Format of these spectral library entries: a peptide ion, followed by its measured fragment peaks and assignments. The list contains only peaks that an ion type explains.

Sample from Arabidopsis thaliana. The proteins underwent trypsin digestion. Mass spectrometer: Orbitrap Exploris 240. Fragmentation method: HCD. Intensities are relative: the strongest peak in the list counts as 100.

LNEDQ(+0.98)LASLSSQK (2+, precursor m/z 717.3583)
129.1026 100 y1-H2O
130.0867 27 y1-NH3
147.1133 47 y1
200.1395 27 a2
211.1094 19 b2-NH3
228.1352 77 b2
340.1529 16 b3-NH3
362.2057 14 y3
449.2372 14 y4
455.1779 12 b4-NH3
649.3513 24 y6
708.3630 11 prec-H2O++
720.3967 29 y7
833.4783 23 y8
1077.5450 18 y10
1206.5950 24 y11
Estimated probability: 0.98